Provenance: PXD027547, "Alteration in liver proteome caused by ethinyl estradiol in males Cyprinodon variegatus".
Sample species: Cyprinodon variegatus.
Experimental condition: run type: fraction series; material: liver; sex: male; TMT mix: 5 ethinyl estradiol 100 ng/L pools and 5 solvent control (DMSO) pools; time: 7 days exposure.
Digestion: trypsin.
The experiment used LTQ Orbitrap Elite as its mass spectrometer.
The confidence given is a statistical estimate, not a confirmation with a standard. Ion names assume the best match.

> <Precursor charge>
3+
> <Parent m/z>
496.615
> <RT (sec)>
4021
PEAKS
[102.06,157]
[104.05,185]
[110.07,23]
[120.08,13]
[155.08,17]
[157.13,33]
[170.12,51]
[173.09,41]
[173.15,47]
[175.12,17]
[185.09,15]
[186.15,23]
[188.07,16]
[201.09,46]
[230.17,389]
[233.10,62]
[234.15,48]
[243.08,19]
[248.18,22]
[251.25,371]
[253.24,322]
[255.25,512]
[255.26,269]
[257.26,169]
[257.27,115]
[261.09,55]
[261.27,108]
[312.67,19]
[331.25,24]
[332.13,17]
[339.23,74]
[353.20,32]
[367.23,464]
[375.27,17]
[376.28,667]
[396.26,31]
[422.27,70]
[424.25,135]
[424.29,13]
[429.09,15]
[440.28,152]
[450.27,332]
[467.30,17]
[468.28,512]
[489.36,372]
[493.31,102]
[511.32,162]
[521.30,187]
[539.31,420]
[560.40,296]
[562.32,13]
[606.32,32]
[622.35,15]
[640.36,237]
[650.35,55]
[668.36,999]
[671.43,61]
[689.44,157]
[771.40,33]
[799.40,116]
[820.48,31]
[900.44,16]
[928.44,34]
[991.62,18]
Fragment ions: {"102.06": "imm(E)", "104.05": "imm(M)", "110.07": "imm(H)", "155.08": "int. TA-H2O", "173.09": "int. TA", "201.09": "int. AE", "230.17": "intact tag", "233.10": "int. EM-CO", "243.08": "int. EM-H2O", "261.09": "int. EM", "332.13": "int. AEM", "339.23": "a1", "367.23": "b1", "376.28": "y1", "440.28": "a2", "450.27": "b2-H2O", "468.28": "b2", "489.36": "y2", "511.32": "a3", "521.30": "b3-H2O", "539.31": "b3", "560.40": "y3", "640.36": "a4", "650.35": "b4-H2O", "668.36": "b4", "671.43": "y4-H2O", "689.44": "y4", "771.40": "a5", "799.40": "b5", "820.48": "y5", "900.44": "a6", "928.44": "b6"}
ID: [TMT6plex]-HTAEMEALK[TMT6plex] [99%]
Monoisotopic mass: 1486.8219 Da; Backbone bonds with an ion: 8 of 8; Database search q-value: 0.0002; Organism: Cyprinodon variegatus; Neutral mass: 1486.823 Da